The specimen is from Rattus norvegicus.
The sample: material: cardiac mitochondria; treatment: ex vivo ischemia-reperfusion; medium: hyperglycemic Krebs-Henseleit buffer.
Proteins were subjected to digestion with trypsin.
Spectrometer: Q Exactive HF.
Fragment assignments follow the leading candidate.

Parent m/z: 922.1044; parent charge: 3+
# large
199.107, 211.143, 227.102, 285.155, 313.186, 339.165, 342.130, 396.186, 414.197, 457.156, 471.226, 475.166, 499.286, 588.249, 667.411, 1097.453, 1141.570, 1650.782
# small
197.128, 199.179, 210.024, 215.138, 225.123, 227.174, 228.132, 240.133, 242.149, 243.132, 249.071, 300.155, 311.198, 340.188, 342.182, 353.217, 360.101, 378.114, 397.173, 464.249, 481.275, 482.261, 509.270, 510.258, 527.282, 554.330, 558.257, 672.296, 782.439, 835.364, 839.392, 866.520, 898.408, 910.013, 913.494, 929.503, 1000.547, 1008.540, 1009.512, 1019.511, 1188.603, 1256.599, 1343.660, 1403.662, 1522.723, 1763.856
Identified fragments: 249.071 [y2], 378.114 [y3], 475.166 [y4], 588.249 [y5], 1141.570 [y10], 1256.599 [y11], 1403.662 [y12], 243.132 [b2], 414.197 [b4], 527.282 [b5], 360.101 [y3-H2O], 457.156 [y4-H2O], 225.123 [b2-H2O], 339.165 [b3-H2O], 396.186 [b4-H2O], 397.173 [b4-NH3], 509.270 [b5-H2O], 510.258 [b5-NH3], 215.138 [a2], 499.286 [a5], 199.107 [PE-CO internal], 211.143 [LP internal], 227.102 [PE internal], 228.132 [LN internal], 242.149 [IQ internal], 285.155 [LNG internal], 313.186 [PSK internal], 340.188 [LPE internal], 342.130 [PED internal], 342.182 [PIM internal], 471.226 [PIME internal], 554.330 [PSKIQ internal], 558.257 [PIMES internal], 667.411 [PSKIQL internal], 672.296 [PIMESN internal]
ID: ELNGLPIMESNYFDPSKIQLPEDD (90%)
Modifications: none
Formula: C122H186N28O43S
Protein match: NADH dehydrogenase [ubiquinone] 1 beta subcomplex subunit 11, mitochondrial (Ndufb11, A6JZT7)
Location: 128-151
Species: Rattus norvegicus
Neutral mass: 2763.291 Da